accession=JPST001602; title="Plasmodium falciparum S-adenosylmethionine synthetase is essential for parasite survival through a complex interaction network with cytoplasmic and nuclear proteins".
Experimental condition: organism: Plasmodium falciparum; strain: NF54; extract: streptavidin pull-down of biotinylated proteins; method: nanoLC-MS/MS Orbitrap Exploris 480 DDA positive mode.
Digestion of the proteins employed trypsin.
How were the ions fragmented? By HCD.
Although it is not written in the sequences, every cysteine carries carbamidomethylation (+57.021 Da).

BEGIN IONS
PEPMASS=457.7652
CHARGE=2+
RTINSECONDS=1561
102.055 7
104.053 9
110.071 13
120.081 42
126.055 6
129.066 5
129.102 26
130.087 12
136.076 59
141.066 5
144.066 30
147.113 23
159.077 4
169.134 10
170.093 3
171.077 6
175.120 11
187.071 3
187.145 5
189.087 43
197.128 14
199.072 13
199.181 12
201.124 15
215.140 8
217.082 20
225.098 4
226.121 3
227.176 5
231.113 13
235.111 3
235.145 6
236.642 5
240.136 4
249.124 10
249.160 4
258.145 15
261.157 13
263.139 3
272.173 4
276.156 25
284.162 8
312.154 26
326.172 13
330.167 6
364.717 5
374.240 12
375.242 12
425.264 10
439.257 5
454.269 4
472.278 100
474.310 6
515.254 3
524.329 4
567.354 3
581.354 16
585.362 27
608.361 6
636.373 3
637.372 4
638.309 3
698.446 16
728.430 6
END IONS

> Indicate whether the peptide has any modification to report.
No reportable modification.

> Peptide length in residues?
8 residues long.

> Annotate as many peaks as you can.
147.113 -> y1 | 276.156 -> y2 | 472.278 -> y4 | 236.642 -> y4^2 | 585.362 -> y5 | 698.446 -> y6 | 217.082 -> b2 | 330.167 -> b3 | 129.102 -> y1-H2O | 130.087 -> y1-NH3 | 258.145 -> y2-H2O | 454.269 -> y4-H2O | 567.354 -> y5-H2O | 199.072 -> b2-H2O | 312.154 -> b3-H2O | 189.087 -> a2 | 169.134 -> int PV-CO | 187.145 -> int TL-CO | 197.128 -> int PV | 199.181 -> int LI-CO | 215.140 -> int TL | 227.176 -> int LI | 326.172 -> int PVE | 439.257 -> int IPVE | 102.055 -> Imm-E

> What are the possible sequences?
{"DTLIPVEK": "99%"}

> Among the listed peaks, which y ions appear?
y1, y2, y4, y5 and y6.

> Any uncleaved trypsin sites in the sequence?
None were missed.

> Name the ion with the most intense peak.
That peak, m/z 472.278, is y4: the last 4 residues (PVEK), charge 1+.